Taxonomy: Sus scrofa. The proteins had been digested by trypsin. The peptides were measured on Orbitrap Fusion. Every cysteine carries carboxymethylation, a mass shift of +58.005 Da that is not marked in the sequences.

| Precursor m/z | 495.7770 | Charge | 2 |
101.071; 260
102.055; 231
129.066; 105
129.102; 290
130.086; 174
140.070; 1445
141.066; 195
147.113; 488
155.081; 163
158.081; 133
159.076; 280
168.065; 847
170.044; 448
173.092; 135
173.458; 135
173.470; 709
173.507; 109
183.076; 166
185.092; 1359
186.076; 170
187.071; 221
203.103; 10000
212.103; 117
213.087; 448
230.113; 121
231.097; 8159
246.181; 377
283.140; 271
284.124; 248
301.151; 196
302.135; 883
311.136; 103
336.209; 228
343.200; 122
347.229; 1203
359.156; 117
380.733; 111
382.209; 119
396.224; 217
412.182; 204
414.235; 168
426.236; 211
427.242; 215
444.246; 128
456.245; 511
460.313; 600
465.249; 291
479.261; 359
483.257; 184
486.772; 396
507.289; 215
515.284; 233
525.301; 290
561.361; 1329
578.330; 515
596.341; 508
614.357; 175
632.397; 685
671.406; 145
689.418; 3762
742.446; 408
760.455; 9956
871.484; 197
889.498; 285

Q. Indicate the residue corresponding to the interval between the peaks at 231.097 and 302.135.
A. Peak-to-peak difference 71.038; matches alanine (A), residue mass 71.037.

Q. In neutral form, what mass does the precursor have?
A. In daltons, 989.539, from (m/z − 1.00728) × 2.

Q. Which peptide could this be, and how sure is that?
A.
1. TEAGATLTVK [99%]

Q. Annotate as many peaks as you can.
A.
a2	203.103
y8	760.455
b2	231.097
y7	689.418
y5	561.361
y3	347.229
b3	302.135
y6	632.397
y4	460.313
y1	147.113
b2-H2O	213.087
y8-H2O	742.446
precursor-H2O++	486.772
y2	246.181
y1-H2O	129.102
y9	889.498
int AG-CO	101.071
b3-H2O	284.124
immonium E	102.055
y7-H2O++	336.209
b5-H2O	412.182
y9-H2O	871.484
int AGAT	301.151
y1-NH3	130.086
int AT-H2O	155.081
y7-H2O	671.406
int AT	173.092
int GATL	343.200
int GAT	230.113
b4	359.156
int GAT-H2O	212.103
y8++	380.733
int AG	129.066